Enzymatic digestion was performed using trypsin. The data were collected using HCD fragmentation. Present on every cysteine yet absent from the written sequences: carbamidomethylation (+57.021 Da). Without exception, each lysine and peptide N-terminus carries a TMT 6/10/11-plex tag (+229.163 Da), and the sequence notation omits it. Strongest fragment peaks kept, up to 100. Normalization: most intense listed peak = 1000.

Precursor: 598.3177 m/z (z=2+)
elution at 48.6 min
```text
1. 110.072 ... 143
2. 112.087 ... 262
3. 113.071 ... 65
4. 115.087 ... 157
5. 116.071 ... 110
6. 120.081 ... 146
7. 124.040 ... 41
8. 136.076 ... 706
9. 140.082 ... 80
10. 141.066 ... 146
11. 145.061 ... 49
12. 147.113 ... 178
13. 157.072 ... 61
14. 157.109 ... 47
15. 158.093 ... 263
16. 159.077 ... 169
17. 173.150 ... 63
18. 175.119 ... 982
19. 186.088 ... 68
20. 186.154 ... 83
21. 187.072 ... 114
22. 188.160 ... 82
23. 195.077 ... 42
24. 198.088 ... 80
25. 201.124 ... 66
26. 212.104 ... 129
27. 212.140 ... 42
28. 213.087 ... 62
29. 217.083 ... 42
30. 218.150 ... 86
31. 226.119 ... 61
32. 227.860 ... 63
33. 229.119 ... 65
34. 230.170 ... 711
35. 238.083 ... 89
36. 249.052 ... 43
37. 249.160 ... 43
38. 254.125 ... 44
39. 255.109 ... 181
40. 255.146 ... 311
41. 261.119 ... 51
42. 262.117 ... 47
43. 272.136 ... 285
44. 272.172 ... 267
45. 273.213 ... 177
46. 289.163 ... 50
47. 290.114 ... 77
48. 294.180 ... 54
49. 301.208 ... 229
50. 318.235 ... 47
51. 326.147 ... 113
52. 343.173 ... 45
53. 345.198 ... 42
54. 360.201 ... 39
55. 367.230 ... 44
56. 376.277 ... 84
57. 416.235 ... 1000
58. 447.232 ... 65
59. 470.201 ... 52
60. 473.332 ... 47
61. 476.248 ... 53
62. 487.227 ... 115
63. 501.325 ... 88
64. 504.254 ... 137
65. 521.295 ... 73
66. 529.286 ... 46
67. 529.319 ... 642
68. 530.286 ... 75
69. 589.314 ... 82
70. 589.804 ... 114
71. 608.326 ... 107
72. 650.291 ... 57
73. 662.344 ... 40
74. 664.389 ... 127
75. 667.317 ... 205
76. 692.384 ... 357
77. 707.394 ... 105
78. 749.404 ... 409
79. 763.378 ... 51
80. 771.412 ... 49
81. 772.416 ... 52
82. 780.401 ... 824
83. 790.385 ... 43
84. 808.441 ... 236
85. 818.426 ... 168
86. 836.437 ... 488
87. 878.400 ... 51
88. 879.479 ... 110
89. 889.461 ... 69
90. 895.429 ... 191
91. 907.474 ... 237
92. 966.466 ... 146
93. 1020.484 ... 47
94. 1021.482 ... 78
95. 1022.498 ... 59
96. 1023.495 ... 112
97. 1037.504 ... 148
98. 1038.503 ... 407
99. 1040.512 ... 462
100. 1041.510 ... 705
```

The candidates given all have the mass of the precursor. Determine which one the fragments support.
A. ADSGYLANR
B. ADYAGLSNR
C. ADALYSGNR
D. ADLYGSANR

D

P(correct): 99%
Peak annotations: y1 (175.119), y2 (289.163), y3 (360.201), y4 (447.232), y5 (504.254), y6 (667.317), y7 (780.401), y8 (895.429), b1 (301.208), b2 (416.235), b3 (529.319), b4 (692.384), b5 (749.404), b6 (836.437), b7 (907.474), y1-H2O (157.109), y1-NH3 (158.093), y2-NH3 (272.136), y3-NH3 (343.173), y5-NH3 (487.227), y6-NH3 (650.291), y7-NH3 (763.378), y8-NH3 (878.400), b6-H2O (818.426), b7-H2O (889.461), a1 (273.213), a3 (501.325), a4 (664.389), a6 (808.441), a7 (879.479), p-H2O^2 (589.314), p-NH3^2 (589.804), int(SA-H2O) (141.066), int(GS) (145.061), int(SA) (159.077), int(AN) (186.088), int(DL-CO) (201.124), int(DL) (229.119), R-NH3 immonium (112.087), Y immonium (136.076), whole tag (230.170)